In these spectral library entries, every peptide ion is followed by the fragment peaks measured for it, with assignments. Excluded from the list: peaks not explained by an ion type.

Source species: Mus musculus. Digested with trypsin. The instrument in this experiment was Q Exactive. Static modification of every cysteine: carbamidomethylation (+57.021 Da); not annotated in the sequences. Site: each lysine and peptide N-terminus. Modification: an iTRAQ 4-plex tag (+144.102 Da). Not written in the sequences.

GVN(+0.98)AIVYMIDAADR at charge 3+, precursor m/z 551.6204
(104.053, 0.12) "M immonium"
(136.076, 1.00) "Y immonium"
(145.108, 0.13) "whole tag"
(158.092, 0.06) "y1-NH3"
(175.119, 0.55) "y1"
(187.071, 0.06) "internal N(+0.98)A"
(201.123, 0.06) "internal ID-CO"
(229.117, 0.06) "internal ID"
(235.144, 0.06) "internal VY-CO"
(258.107, 0.05) "internal DAA"
(263.139, 0.06) "internal VY"
(267.116, 0.13) "internal YM-CO"
(273.119, 0.13) "y2-NH3"
(273.204, 0.06) "a2"
(295.110, 0.06) "internal YM"
(301.199, 0.15) "b2"
(344.156, 0.07) "y3-NH3"
(361.184, 0.09) "y3"
(416.227, 0.62) "b3"
(432.220, 0.66) "y4"
(459.268, 0.07) "a4"
(487.263, 0.89) "b4"
(547.247, 0.61) "y5"
(572.351, 0.08) "a5"
(600.348, 0.77) "b5"
(660.331, 0.57) "y6"
(671.420, 0.08) "a6"
(699.417, 0.70) "b6"
(791.372, 0.44) "y7"
(834.483, 0.06) "a7"
(862.481, 0.22) "b7"
(954.436, 0.31) "y8"
(1053.506, 0.06) "y9"
Est. probability: 0.99

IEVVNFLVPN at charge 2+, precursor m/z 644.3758
(102.055, 0.01) "E immonium"
(120.081, 0.15) "F immonium"
(133.061, 0.07) "y1"
(145.108, 0.03) "whole tag"
(169.134, 0.01) "internal VP-CO"
(197.128, 0.02) "internal VP"
(212.103, 0.01) "y2-H2O"
(213.087, 0.16) "y2-NH3"
(214.119, 0.01) "internal VN"
(230.113, 1.00) "y2"
(230.196, 0.02) "a1"
(258.193, 0.04) "b1"
(329.182, 0.02) "y3"
(359.241, 0.01) "a2"
(387.236, 0.20) "b2"
(458.309, 0.06) "a3"
(486.304, 0.40) "b3"
(557.378, 0.02) "a4"
(585.373, 0.24) "b4"
(671.425, 0.03) "a5"
(699.416, 0.54) "b5"
(818.489, 0.10) "a6"
(828.472, 0.01) "b6-H2O"
(846.485, 0.37) "b6"
(942.542, 0.01) "b7-NH3"
(959.569, 0.05) "b7"
Est. probability: 0.99

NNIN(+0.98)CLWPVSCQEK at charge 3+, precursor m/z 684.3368
(133.043, 0.09) "C(cam) immonium"
(145.108, 0.28) "whole tag"
(159.092, 1.00) "W immonium"
(169.134, 0.28) "internal PV-CO"
(197.129, 0.10) "internal PV"
(291.215, 0.85) "y1"
(373.196, 0.15) "b2"
(402.246, 0.09) "y2-H2O"
(420.257, 0.17) "y2"
(458.283, 0.10) "a3"
(486.278, 0.22) "b3"
(531.291, 0.12) "y3-NH3"
(548.317, 0.09) "y3"
(601.307, 0.41) "b4"
(708.348, 0.15) "y4"
(733.343, 0.15) "a5"
(761.338, 0.53) "b5"
(795.380, 0.55) "y5"
(846.429, 0.11) "a6"
(874.422, 0.25) "b6"
(894.445, 0.13) "y6"
(991.501, 0.54) "y7"
Est. probability: 0.99

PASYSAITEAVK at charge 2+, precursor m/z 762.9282
(136.076, 0.04) "Y immonium"
(145.108, 0.16) "whole tag"
(231.097, 0.06) "internal TE"
(242.162, 0.10) "b1"
(285.204, 0.17) "a2"
(291.215, 1.00) "y1"
(302.134, 0.08) "internal TEA"
(313.199, 0.14) "b2"
(372.236, 0.09) "a3"
(382.221, 0.16) "b3-H2O"
(390.283, 0.44) "y2"
(400.231, 0.15) "b3"
(409.172, 0.03) "internal ASYS"
(461.321, 0.39) "y3"
(535.300, 0.19) "a4"
(545.285, 0.13) "b4-H2O"
(563.294, 0.15) "b4"
(572.352, 0.05) "y4-H2O"
(590.364, 0.14) "y4"
(622.331, 0.06) "a5"
(632.316, 0.17) "b5-H2O"
(650.327, 0.23) "b5"
(691.411, 0.31) "y5"
(693.369, 0.09) "a6"
(703.354, 0.24) "b6-H2O"
(721.364, 0.50) "b6"
(804.495, 0.10) "y6"
(806.451, 0.03) "a7"
(834.448, 0.29) "b7"
(875.531, 0.08) "y7"
(917.486, 0.10) "b8-H2O"
(935.496, 0.09) "b8"
(962.566, 0.10) "y8"
(1046.529, 0.08) "b9-H2O"
(1064.536, 0.13) "b9"
(1135.573, 0.09) "b10"
(1212.654, 0.05) "y10"
Est. probability: 0.99

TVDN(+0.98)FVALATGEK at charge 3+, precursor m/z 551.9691
(102.055, 0.03) "E immonium"
(120.081, 0.20) "F immonium"
(145.108, 0.21) "whole tag"
(157.134, 0.09) "internal AL-CO"
(173.092, 0.03) "internal AT"
(185.128, 0.07) "internal AL"
(246.157, 0.05) "b1"
(291.215, 0.51) "y1"
(316.180, 0.08) "y5-H2O^2"
(345.225, 0.06) "b2"
(402.246, 0.07) "y2-H2O"
(420.258, 0.14) "y2"
(460.252, 0.15) "b3"
(477.279, 0.52) "y3"
(560.317, 0.05) "y4-H2O"
(575.279, 0.79) "b4"
(578.326, 0.52) "y4"
(631.354, 0.19) "y5-H2O"
(649.364, 0.35) "y5"
(694.352, 0.15) "a5"
(722.348, 1.00) "b5"
(744.437, 0.05) "y6-H2O"
(762.452, 0.07) "y6"
(793.423, 0.05) "a6"
(803.404, 0.04) "b6-H2O"
(815.473, 0.08) "y7-H2O"
(821.417, 0.53) "b6"
(833.489, 0.07) "y7"
(892.452, 0.49) "b7"
Est. probability: 0.99

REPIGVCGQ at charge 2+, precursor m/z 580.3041
(101.071, 0.13) "Q immonium"
(130.050, 0.43) "y1-NH3"
(133.043, 0.46) "C(cam) immonium"
(145.108, 0.35) "whole tag"
(147.076, 0.50) "y1"
(187.071, 0.30) "y2-NH3"
(204.098, 0.30) "y2"
(346.118, 0.12) "y3-H2O"
(347.102, 0.09) "y3-NH3"
(349.209, 0.39) "b5^2"
(364.129, 0.25) "y3"
(398.743, 0.17) "b6^2"
(402.259, 0.11) "a2"
(413.227, 0.17) "b2-NH3"
(430.254, 0.23) "b2"
(510.279, 0.12) "b3-NH3"
(612.395, 0.29) "a4"
(623.363, 0.10) "b4-NH3"
(640.391, 0.14) "b4"
(669.419, 0.12) "a5"
(680.382, 0.18) "b5-NH3"
(697.412, 1.00) "b5"
(768.485, 0.96) "a6"
(796.480, 0.32) "b6"
(985.535, 0.14) "a8"
(1013.534, 0.10) "b8"
Est. probability: 0.99